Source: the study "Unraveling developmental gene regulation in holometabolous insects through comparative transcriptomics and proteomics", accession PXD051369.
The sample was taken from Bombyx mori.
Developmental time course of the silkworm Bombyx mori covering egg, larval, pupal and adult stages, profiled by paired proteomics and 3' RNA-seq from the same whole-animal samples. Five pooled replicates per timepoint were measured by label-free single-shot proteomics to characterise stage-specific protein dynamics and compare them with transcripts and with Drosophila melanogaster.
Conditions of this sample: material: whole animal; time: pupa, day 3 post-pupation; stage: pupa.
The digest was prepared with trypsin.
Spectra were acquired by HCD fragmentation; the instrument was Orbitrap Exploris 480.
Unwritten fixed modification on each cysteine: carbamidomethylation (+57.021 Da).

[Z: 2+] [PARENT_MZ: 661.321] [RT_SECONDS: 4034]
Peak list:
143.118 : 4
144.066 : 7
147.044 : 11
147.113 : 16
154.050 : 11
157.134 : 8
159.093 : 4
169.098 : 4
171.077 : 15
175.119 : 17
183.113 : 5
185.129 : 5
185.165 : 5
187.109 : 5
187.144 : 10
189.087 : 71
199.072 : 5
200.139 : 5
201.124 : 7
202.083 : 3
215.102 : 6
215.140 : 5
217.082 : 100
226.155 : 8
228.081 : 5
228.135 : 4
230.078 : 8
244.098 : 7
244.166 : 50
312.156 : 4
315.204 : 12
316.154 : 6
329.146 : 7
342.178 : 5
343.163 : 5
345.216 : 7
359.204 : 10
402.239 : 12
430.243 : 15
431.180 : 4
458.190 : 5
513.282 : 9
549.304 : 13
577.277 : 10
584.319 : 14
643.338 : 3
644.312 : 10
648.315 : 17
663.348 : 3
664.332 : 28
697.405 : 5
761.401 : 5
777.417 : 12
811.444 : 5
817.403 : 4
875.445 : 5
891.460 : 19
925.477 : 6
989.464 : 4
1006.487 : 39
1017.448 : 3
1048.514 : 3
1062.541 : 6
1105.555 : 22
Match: SEVDNIN[Deamidated]FSAPK 99%
Formula: C57H88N14O22 | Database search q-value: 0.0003 | Organism: Bombyx mori | Order taken from the database: S1-E2
Labelled peaks: 147.113 y1 | 244.166 y2 | 315.204 y3 | 402.239 y4 | 549.304 y5 | 664.332 y6 | 777.417 y7 | 891.460 y8 | 1006.487 y9 | 1105.555 y10 | 217.082 b2 | 316.154 b3 | 431.180 b4 | 226.155 y2-H2O | 989.464 y9-NH3 | 199.072 b2-H2O | 189.087 a2 | 169.098 int. AP | 187.109 int. VD-CO | 200.139 int. NI-CO | 202.083 int. DN-CO | 215.102 int. VD | 228.135 int. NI | 230.078 int. DN | 329.146 int. VDN | 343.163 int. DNI | 458.190 int. EVDN